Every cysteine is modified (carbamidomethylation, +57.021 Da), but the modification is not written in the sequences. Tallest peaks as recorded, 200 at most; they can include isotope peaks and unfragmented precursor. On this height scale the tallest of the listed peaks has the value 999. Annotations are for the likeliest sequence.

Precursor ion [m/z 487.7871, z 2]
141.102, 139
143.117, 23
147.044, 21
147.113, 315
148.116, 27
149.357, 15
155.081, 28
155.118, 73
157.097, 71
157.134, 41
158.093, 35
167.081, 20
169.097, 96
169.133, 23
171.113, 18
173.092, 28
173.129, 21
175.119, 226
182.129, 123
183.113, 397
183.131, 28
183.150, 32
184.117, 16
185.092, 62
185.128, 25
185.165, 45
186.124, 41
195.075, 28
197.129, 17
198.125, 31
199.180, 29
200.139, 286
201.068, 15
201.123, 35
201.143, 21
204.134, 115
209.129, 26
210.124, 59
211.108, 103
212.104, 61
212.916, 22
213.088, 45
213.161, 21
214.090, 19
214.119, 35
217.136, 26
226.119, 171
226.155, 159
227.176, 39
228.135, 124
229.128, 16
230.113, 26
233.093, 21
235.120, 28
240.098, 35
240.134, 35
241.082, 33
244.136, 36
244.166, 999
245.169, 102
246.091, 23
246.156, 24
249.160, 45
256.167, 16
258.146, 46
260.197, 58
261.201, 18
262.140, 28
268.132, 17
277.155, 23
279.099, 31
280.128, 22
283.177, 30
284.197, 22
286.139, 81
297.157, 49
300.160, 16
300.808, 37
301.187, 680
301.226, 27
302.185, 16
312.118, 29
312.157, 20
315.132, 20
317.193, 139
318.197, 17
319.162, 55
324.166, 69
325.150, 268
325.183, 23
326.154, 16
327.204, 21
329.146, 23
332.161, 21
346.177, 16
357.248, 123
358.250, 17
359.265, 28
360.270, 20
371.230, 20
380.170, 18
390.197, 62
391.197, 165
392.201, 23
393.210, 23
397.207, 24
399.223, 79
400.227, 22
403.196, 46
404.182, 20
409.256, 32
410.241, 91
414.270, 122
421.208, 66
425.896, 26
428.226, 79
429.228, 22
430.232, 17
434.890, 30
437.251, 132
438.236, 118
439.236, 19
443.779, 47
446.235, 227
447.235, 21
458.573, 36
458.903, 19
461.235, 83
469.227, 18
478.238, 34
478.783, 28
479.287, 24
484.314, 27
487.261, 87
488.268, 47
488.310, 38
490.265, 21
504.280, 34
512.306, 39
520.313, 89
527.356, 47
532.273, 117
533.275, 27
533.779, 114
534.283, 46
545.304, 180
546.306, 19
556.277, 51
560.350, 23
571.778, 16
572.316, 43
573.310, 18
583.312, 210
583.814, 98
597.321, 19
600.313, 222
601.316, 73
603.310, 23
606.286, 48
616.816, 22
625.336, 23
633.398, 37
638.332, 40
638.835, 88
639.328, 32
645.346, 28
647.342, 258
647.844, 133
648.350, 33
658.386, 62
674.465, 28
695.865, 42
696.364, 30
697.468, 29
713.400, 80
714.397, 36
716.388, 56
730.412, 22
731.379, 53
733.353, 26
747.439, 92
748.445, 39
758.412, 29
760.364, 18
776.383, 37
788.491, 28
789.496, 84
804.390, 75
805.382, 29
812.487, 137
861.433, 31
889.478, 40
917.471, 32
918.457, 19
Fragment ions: y2+ 244.166, y1+ 147.113, a2+ 200.139, b3-NH3+ 325.150, b5-H2O+ 600.313, internal NLY 391.197, y2-H2O+ 226.155, b4-H2O+ 437.251, b2+ 228.135, y3+ 357.248, b4-NH3+ 438.236, b2-NH3+ 211.108, y2+ M+1 245.169, y6+ 747.439, y4+ 520.313, b6-H2O+ 713.400, b5-H2O+ M+1 601.316, b3-H2O+ 324.166, b2-H2O+ 210.124, y6+ M+1 748.445, y5+ 633.398, b6-H2O+ M+1 714.397, internal NLYI 504.280, parent-H2O++ 478.783, y1+ M+1 148.116, parent-H2O++ M+1 479.287, internal NLY M+1 392.201, y6-NH3+ 730.412, a2+ M+1 201.143, internal VNL 327.204, internal VNLY 490.265, b4-NH3+ M+1 439.236, y3+ M+1 358.250, b3-NH3+ M+1 326.154
Peptide: QVNLYIPK (confident)
Modifications: none | Chemical formula: C46H75N11O12 | Calculated mass: 973.5597 Da | Explained intensity: 32% | Bond coverage: 6 of 7 | Organism: Rattus norvegicus

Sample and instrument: The sample was obtained from Rattus norvegicus. Sample conditions: strain: Sprague-Dawley; material: liver; treatment: disulfiram; dose: 100 mg/kg body weight; medium: standard diet; time: 12 weeks. Protein digestion was performed with trypsin. The measurements used Q Exactive as the mass spectrometer and HCD for fragmentation.